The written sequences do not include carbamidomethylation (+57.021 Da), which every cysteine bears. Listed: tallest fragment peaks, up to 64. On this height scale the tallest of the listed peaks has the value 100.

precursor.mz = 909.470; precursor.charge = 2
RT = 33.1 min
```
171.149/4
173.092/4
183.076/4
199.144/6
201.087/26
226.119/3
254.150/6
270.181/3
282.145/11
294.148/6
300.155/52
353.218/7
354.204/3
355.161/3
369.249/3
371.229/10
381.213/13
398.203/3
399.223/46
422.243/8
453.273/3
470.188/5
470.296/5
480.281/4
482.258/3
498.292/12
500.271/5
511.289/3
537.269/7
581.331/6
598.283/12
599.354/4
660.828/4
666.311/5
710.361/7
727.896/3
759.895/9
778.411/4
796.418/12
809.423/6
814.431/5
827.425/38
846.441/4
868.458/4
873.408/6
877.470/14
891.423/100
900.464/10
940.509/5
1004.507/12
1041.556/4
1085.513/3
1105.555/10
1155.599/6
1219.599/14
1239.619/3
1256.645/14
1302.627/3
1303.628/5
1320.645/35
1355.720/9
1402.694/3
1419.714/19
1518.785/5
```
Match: EAVVVTNTIPQEDKM[+15.9949]K, 0.99
Modified residues: oxidation on M15
Chemical formula: C77H132N20O28S
Calculated mass: 1816.9241 Da
Explained intensity: 92%
Cleavages seen: 12 of 15
Residues whose order the peaks leave open: E1-A2, P10-Q11, M15-K16
Fragment matches:
171.149 internal VV-CO
173.092 a2
183.076 b2-H2O
199.144 internal VV
201.087 b2
226.119 internal PQ
270.181 internal AVV
282.145 b3-H2O
294.148 y2
300.155 b3
355.161 internal PQE
369.249 internal AVVV
371.229 a4
381.213 b4-H2O
399.223 b4
422.243 y3
470.188 internal PQED
470.296 a5
480.281 b5-H2O
498.292 b5
537.269 y4
581.331 b6-H2O
598.283 internal PQEDK
660.828 y11++
666.311 y5
710.361 y12++
727.896 y13-CH4SO++
759.895 y13++
796.418 b8-H2O
809.423 y14++
814.431 b8
827.425 y7-CH4SO
873.408 y7-H2O
877.470 prec-CH4SO++
891.423 y7
900.464 prec-H2O++
940.509 y8-CH4SO
1004.507 y8
1041.556 y9-CH4SO
1105.555 y9
1155.599 y10-CH4SO
1219.599 y10
1256.645 y11-CH4SO
1302.627 y11-H2O
1303.628 y11-NH3
1320.645 y11
1355.720 y12-CH4SO
1402.694 y12-NH3
1419.714 y12
1518.785 y13

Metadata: Organism of origin: Homo sapiens. The fragments were produced by HCD.